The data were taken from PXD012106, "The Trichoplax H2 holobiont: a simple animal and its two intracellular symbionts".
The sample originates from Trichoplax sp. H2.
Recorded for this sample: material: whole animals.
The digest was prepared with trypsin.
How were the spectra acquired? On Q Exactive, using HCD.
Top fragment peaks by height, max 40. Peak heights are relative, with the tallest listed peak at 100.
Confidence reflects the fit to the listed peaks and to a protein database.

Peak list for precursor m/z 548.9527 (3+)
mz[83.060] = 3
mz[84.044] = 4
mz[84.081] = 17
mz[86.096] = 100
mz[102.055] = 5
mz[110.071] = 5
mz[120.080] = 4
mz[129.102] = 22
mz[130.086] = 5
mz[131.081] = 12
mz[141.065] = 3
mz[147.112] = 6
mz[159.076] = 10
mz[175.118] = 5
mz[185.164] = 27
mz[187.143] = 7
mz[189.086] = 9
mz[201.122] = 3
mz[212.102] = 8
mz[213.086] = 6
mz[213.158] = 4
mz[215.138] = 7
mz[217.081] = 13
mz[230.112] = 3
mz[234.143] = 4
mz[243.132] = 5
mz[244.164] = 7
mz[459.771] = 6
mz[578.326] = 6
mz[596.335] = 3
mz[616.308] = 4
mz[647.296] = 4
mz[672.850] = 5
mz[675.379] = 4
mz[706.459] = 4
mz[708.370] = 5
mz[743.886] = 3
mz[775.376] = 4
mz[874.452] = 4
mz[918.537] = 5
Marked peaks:
* 84.044 = immonium E-18
* 84.081 = immonium K-17
* 86.096 = immonium L/I
* 102.055 = immonium E
* 131.081 = a2
* 141.065 = b2-18
* 159.076 = b2
* 175.118 = y1
* 212.102 = b3-18
* 215.138 = internal LE-28
* 230.112 = b3
* 243.132 = internal LE
* 616.308 = y10^2+
* 647.296 = y5
* 672.850 = y11^2+
* 708.370 = y12^2+
* 743.886 = y13^2+
* 874.452 = y7
Candidate: ASAALEEVVKEVEDR [0.99]
Mods: none
Molecular formula: C69H117N19O27
Calculated mass: 1643.8366 Da
Bonds covered: 7 of 14
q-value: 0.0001
Protein: Protein FAM136A (TRIADDRAFT_58554, B3S309)
Protein positions: 80-94